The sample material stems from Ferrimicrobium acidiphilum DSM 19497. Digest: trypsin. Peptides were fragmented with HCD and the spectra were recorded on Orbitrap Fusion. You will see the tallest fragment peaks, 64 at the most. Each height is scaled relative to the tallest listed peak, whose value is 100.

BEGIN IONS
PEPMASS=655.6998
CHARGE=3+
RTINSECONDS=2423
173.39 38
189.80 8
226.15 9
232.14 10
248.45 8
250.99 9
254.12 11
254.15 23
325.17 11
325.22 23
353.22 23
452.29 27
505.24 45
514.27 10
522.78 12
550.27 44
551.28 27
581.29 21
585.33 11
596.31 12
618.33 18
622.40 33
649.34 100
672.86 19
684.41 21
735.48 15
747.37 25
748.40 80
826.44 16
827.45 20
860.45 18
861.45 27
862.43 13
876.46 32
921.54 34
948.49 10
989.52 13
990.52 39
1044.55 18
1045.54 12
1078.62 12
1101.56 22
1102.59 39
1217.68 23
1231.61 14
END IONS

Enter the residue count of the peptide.
Length: 19 residues.

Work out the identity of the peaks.
226.15 is a3; 254.15 is b3; 325.17 is y5++; 325.22 is a4; 353.22 is b4; 452.29 is b5; 514.27 is y9-NH3++; 522.78 is y9++; 550.27 is y4; 551.28 is y10++; 622.40 is b7; 649.34 is y5; 684.41 is y6-CH4SO; 735.48 is b8; 748.40 is y6; 876.46 is y7; 921.54 is b10; 1044.55 is y9; 1101.56 is y10; 1217.68 is b13

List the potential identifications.
GPVVVGIIEGPAQVVEM(+15.99)VR
How sure: near certain
Probably co-isolated: RIGAEIEGYLLELGTDGR, 3+, precursor 654.68. Ions: 232.14 is y2; 505.24 is y5; 747.37 is y7; 826.44 is b8; 860.45 is y8; 1102.59 is b10